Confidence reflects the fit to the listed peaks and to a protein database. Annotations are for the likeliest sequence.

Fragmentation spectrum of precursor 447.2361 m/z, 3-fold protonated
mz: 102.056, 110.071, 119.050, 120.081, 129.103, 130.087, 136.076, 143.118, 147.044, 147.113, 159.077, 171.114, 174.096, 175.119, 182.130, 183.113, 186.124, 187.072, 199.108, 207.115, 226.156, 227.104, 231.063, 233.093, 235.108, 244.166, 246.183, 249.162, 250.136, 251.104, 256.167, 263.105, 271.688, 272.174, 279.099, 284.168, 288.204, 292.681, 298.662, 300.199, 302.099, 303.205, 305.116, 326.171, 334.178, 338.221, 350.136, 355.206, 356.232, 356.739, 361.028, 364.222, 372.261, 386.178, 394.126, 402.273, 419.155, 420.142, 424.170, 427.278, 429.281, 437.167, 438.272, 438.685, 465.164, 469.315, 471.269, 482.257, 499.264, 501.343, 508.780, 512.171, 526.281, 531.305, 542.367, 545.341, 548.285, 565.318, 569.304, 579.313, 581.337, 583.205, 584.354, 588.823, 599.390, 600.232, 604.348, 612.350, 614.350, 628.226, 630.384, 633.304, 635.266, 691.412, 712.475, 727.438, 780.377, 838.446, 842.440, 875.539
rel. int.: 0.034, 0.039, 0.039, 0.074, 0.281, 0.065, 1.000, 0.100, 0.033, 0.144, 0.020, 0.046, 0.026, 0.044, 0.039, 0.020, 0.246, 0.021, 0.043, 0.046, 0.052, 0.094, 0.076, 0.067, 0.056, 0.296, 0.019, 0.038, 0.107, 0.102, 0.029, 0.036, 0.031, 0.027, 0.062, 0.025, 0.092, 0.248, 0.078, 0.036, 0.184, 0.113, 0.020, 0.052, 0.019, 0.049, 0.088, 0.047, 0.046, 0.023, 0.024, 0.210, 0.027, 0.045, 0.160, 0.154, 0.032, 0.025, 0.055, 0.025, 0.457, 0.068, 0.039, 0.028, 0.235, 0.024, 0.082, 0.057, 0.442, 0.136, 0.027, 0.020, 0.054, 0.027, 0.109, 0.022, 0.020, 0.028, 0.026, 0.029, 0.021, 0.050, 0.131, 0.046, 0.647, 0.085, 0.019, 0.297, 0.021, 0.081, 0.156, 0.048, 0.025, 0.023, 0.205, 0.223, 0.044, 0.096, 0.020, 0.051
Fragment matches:
- 147.113: y1+
- 244.166: y2+
- 372.261: y3+
- 429.281: y4+
- 542.367: y5+
- 271.688: y5++
- 599.390: y6+
- 300.199: y6++
- 712.475: y7+
- 356.739: y7++
- 875.539: y8+
- 438.272: y8++
- 531.305: y10++
- 588.823: y11++
- 279.099: b2+
- 394.126: b3+
- 465.164: b4+
- 628.226: b5+
- 129.103: y1-H2O+
- 130.087: y1-NH3+
- 226.156: y2-H2O+
- 251.104: a2+
- 437.167: a4+
- 600.232: a5+
- 143.118: LG-CO internal
- 159.077: DA-CO internal
- 171.114: LG internal
- 186.124: GK internal
- 187.072: DA internal
- 207.115: AY-CO internal
- 231.063: DD internal
- 235.108: AY internal
- 302.099: DDA internal
- 334.178: YLG internal
- 350.136: DAY internal
- 356.232: GIGK internal
- 136.076: Y immonium
Candidates:
  YDDAYLGIGKPK: 0.99
Mass error: +3.4 ppm
Explained intensity: 55%
Cleavages seen: 11 of 11
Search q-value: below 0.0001
From protein: YkgJ family cysteine cluster protein (DVU_3274, Q725Z9)
Observed mass: 1338.686 Da
Order taken from the database: none
Looks chimeric with: LNRDIPEVVGVK (3+, m/z 446.93): y2+ 246.183, y3+ 303.205, y4+ 402.273, b4+ 499.264, y5+ 501.343, b5+ 612.350, y6+ 630.384, y7+ 727.438, b7+ 838.446

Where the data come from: Species in the dataset: Nitratidesulfovibrio vulgaris str. Hildenborough and Methanococcus maripaludis S2. Proteolysis was carried out with trypsin. Peptides were fragmented with HCD and the spectra were recorded on Orbitrap Exploris 480.